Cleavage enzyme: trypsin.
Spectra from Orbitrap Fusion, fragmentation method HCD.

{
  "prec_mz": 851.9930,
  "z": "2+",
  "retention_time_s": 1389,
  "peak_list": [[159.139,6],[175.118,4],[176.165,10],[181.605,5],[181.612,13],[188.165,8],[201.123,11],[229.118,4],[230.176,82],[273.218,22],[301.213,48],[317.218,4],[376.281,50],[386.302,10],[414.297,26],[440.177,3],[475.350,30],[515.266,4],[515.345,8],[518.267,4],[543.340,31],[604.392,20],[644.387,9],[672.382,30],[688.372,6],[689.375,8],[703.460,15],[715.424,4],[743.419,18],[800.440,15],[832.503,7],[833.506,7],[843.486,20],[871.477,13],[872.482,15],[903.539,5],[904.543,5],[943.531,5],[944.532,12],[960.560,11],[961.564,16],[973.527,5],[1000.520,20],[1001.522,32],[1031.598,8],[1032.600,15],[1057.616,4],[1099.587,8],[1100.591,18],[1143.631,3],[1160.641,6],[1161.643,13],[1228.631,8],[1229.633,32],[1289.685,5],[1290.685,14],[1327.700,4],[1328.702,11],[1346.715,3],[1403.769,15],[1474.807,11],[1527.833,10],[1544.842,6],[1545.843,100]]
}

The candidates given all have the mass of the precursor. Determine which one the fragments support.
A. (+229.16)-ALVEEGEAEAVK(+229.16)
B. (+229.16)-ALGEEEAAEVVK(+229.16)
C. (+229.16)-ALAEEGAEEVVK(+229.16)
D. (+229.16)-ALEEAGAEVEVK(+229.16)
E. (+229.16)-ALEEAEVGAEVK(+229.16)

D; (+229.16)-ALEEAGAEVEVK(+229.16).

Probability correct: 99%
Fragment ions: 201.123 EV-28 internal, 229.118 EV internal, 273.218 a1, 301.213 b1, 376.281 y1, 386.302 a2, 414.297 b2, 475.350 y2, 515.345 a3, 543.340 b3, 604.392 y3, 644.387 a4, 672.382 b4, 703.460 y4, 715.424 a5, 743.419 b5, 800.440 b6, 832.503 y5, 833.506 y5+i, 843.486 precursor-17^2, 871.477 b7, 903.539 y6, 904.543 y6+i, 943.531 y7-17, 960.560 y7, 1000.520 b8, 1031.598 y8, 1099.587 b9, 1143.631 y9-17, 1160.641 y9, 1228.631 b10, 1289.685 y10, 1327.700 b11